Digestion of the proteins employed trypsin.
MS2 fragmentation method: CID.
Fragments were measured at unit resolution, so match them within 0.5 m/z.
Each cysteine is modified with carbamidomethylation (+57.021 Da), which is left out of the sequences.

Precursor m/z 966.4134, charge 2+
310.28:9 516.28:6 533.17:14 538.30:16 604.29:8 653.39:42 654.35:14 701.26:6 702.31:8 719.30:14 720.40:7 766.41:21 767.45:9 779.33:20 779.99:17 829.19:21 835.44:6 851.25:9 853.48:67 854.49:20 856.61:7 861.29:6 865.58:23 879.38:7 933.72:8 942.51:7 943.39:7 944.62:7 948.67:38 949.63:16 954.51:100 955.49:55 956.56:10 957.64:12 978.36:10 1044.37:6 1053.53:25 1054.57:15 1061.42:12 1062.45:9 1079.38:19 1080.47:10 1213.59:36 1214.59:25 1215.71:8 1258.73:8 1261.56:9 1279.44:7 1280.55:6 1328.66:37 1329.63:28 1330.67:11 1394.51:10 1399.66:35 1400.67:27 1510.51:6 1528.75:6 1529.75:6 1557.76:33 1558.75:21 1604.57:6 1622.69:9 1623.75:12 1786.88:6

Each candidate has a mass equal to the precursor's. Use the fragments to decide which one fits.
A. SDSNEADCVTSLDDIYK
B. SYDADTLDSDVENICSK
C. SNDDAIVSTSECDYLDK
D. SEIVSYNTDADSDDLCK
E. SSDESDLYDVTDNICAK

SDSNEADCVTSLDDIYK, choice A. Looking at matched b and y ions, we get 21 for A, 3 for B, 7 for C, 2 for D and 2 for E.

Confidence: 0.99
Labelled peaks: 310.28 (y2 +YK), 538.30 (y4 +DI), 653.39 (y5 +D), 766.41 (y6 +L), 853.48 (y7 +S), 954.51 (y8 +T), 1053.53 (y9 +V), 1213.59 (y10 +C), 1328.66 (y11 +D), 1399.66 (y12 +A), 1528.75 (y13 +E), 865.58 (y15++ +SN), 533.17 (b5), 604.29 (b6 +A), 719.30 (b7 +D), 879.38 (b8 +C), 978.36 (b9 +V), 1079.38 (b10 +T), 1279.44 (b12 +SL), 1394.51 (b13 +D), 1622.69 (b15 +DI), 835.44 (y7-H2O), 856.61 (y15-H2O++), 516.28 (b5-NH3), 701.26 (b7-H2O), 702.31 (b7-NH3), 861.29 (b8-H2O), 1061.42 (b10-H2O), 1261.56 (b12-H2O), 1604.57 (b15-H2O), 957.64 (parent-H2O++), 654.35 (y5 isotope), 720.40 (b7 isotope), 767.45 (y6 isotope), 854.49 (y7 isotope), 955.49 (y8 isotope), 1054.57 (y9 isotope), 1062.45 (b10-H2O isotope), 1080.47 (b10 isotope), 1214.59 (y10 isotope), 1280.55 (b12 isotope), 1329.63 (y11 isotope), 1400.67 (y12 isotope), 1529.75 (y13 isotope)